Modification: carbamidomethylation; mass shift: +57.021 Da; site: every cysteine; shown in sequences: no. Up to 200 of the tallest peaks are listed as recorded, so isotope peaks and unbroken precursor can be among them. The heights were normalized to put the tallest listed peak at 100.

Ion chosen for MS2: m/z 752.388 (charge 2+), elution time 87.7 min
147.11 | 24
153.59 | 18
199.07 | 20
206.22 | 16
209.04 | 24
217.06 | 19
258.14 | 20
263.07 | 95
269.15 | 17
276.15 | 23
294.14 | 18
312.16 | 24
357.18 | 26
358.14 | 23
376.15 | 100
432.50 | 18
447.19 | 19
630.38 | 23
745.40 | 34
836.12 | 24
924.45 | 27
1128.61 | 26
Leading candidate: M(ox)DLAAQLDQLIEK (99%)
Mods: oxidation on M1 | Formula: C64H110N16O23S | Bond coverage: 7 of 12 | Source protein: 2-oxoadipate dioxygenase/decarboxylase (NITMOv2_4410, A0A0K2GIL1) | Measured neutral mass: 1502.761 Da | Residues whose order the peaks leave open: M1-D2, A5-L7, Q9-I11
Peak assignments:
147.11: y1
199.07: b2-CH4SO
258.14: y2-H2O
263.07: b2
276.15: y2
312.16: b3-CH4SO
357.18: internal-QLD
358.14: b3-H2O
376.15: b3
447.19: b4
630.38: y5
745.40: y6
1128.61: y10

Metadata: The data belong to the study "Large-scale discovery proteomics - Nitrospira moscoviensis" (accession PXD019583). The sample was sourced from Nitrospira moscoviensis. Conditions of this sample: run type: fraction series; strain: M-1; genome: NZ_CP011801.1; material: cells; medium: NOB mineral salts medium with nitrite; setting: membrane bioreactor, steady state; extract: soluble protein fraction, high pH reversed-phase fractionated; fraction: high pH fraction 5. The protease used was trypsin. The instrument was Q Exactive.